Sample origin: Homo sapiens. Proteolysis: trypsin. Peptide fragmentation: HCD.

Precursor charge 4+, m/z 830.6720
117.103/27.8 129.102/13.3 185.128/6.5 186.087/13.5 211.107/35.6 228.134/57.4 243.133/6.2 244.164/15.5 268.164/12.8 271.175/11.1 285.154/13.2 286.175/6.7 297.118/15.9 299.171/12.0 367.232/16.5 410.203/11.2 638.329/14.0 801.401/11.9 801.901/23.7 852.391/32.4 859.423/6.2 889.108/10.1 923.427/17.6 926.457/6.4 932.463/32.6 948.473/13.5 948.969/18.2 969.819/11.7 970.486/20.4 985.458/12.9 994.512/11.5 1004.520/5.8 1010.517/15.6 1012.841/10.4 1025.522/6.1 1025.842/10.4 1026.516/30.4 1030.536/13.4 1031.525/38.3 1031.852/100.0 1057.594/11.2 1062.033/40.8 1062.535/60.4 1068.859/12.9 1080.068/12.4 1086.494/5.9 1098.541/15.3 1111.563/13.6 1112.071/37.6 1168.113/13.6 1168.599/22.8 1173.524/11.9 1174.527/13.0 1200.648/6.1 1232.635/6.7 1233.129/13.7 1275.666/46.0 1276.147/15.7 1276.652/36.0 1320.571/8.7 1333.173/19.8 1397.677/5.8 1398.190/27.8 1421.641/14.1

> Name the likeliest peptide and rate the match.
VQGGALEDSQLVAGVAFKKTFSYAGFEM(ox)QPK
Match probability: 99%

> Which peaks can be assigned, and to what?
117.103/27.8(unknown) 129.102/13.3(y1-H2O) 185.128/6.5(unknown) 186.087/13.5(internal GGA) 211.107/35.6(b2-NH3) 228.134/57.4(b2) 243.133/6.2(unknown) 244.164/15.5(y2) 268.164/12.8(unknown) 271.175/11.1(unknown) 285.154/13.2(b3) 286.175/6.7(unknown) 297.118/15.9(unknown) 299.171/12.0(internal GGAL) 367.232/16.5(unknown) 410.203/11.2(unknown) 638.329/14.0(unknown) 801.401/11.9(unknown) 801.901/23.7(unknown) 852.391/32.4(y7) 859.423/6.2(unknown) 889.108/10.1(y24+++) 923.427/17.6(y8) 926.457/6.4(unknown) 932.463/32.6(unknown) 948.473/13.5(y16++) 948.969/18.2(y16++ isotope) 969.819/11.7(y26+++) 970.486/20.4(unknown) 985.458/12.9(b10) 994.512/11.5(y18-CH4SO++) 1004.520/5.8(unknown) 1010.517/15.6(unknown) 1012.841/10.4(unknown) 1025.522/6.1(unknown) 1025.842/10.4(unknown) 1026.516/30.4(y18++) 1030.536/13.4(unknown) 1031.525/38.3(y29+++) 1031.852/100.0(y29+++ isotope) 1057.594/11.2(unknown) 1062.033/40.8(y19++) 1062.535/60.4(y19++ isotope) 1068.859/12.9(unknown) 1080.068/12.4(unknown) 1086.494/5.9(y9) 1098.541/15.3(b11) 1111.563/13.6(y20++) 1112.071/37.6(unknown) 1168.113/13.6(y21++) 1168.599/22.8(unknown) 1173.524/11.9(y10) 1174.527/13.0(y10 isotope) 1200.648/6.1(unknown) 1232.635/6.7(unknown) 1233.129/13.7(unknown) 1275.666/46.0(y23++) 1276.147/15.7(unknown) 1276.652/36.0(unknown) 1320.571/8.7(y11) 1333.173/19.8(y24++) 1397.677/5.8(y25++) 1398.190/27.8(unknown) 1421.641/14.1(y12)

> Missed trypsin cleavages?
Missed cleavages: 2; C-terminal to K18 and K19.

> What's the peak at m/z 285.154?
m/z 285.154 is b3: the first 3 residues (VQG), charge 1+.